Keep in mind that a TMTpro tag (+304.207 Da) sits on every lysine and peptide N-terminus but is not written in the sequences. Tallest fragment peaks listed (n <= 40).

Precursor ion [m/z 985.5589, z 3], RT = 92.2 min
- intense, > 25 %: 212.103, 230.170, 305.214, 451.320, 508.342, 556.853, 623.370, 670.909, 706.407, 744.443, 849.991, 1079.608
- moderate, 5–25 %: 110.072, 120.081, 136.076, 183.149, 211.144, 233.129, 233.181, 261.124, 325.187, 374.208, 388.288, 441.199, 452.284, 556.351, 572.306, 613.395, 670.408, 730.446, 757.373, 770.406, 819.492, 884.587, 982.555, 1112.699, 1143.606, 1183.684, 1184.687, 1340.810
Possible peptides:
#1 FKLDLDFPNLPYLM(+15.99)DGK, probability 0.99
PTMs: oxidation on M14
Formula: C120[13C]21H219N23[15N]6O36S
Calculated monoisotopic mass: 2953.6445 Da
Precursor error: +3.5 ppm
Intensity explained: 81%
Backbone bonds with an ion: 12 of 16
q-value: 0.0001
Protein match: Glutathione S-transferase Mu 5 (Gstm5, P48774)
Protein positions: 54-70
Species: Mus musculus
Precursor neutral mass: 2953.655 Da
Order not shown by the fragments: L3-D4, P8-N9, P11-L13
Explained peaks: y1 451.320, y2 508.342, y3 623.370, y4 770.406, y7 1143.606, y7^2 572.306, b1 452.284, b2 884.587, b4 1112.699, b4^2 556.853, b5^2 613.395, b6 1340.810, b6^2 670.909, b7^2 744.443, b9^2 849.991, y4-64 706.407, y5-64 819.492, y6-64 982.555, y7-64 1079.608, int(LP-28) 183.149, int(LP) 211.144, int(PN) 212.103, int(PY-28) 233.129, int(PY) 261.124, int(PNL) 325.187, int(LPY) 374.208, imm(F) 120.081, imm(Y) 136.076, whole tag 305.214

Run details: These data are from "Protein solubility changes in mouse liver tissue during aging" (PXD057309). Taxon: Mus musculus. Recorded for this sample: run type: fraction series; material: liver; fraction: 15. Proteins were digested with trypsin. Spectra were acquired by HCD fragmentation; the instrument was Orbitrap Exploris 480.